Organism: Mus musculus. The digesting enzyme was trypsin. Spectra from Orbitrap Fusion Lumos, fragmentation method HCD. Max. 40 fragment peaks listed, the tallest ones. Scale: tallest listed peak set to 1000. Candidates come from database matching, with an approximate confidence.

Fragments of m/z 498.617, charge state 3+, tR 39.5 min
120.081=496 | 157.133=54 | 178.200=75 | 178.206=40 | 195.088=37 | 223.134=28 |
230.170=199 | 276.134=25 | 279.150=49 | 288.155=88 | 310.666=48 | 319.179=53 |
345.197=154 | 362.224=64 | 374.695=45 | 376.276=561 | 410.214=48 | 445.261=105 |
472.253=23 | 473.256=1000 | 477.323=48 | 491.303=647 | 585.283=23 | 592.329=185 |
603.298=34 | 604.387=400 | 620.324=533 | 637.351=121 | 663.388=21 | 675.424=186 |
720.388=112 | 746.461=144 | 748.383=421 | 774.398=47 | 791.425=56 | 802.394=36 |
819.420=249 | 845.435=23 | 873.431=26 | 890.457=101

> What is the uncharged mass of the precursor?
(m/z − 1.00728) × 3 = 1492.829 Da.

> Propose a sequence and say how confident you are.
(tmt)-DQFQAALDK(tmt)
Certainty: almost certain, 99%
Lower-ranked matches: none

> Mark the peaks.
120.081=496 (Imm-F) | 157.133=54 (?) | 178.200=75 (?) | 178.206=40 (?) | 195.088=37 (?) | 223.134=28 (?) |
230.170=199 (intact tag) | 276.134=25 (int QF) | 279.150=49 (?) | 288.155=88 (?) | 310.666=48 (?) | 319.179=53 (?) |
345.197=154 (b1) | 362.224=64 (?) | 374.695=45 (?) | 376.276=561 (y1) | 410.214=48 (?) | 445.261=105 (a2) |
472.253=23 (?) | 473.256=1000 (b2) | 477.323=48 (?) | 491.303=647 (y2) | 585.283=23 (?) | 592.329=185 (a3) |
603.298=34 (b3-NH3) | 604.387=400 (y3) | 620.324=533 (b3) | 637.351=121 (?) | 663.388=21 (?) | 675.424=186 (y4) |
720.388=112 (a4) | 746.461=144 (y5) | 748.383=421 (b4) | 774.398=47 (?) | 791.425=56 (a5) | 802.394=36 (b5-NH3) |
819.420=249 (b5) | 845.435=23 (?) | 873.431=26 (b6-NH3) | 890.457=101 (b6)

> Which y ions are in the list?
y1, y2, y3, y4 and y5.

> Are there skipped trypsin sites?
None.

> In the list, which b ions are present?
b1, b2, b3, b4, b5 and b6.

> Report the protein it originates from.
Complement C4-A (C4a, A0AAQ4VMX2), residues 315 to 323; number of other genes with the same peptide: 7.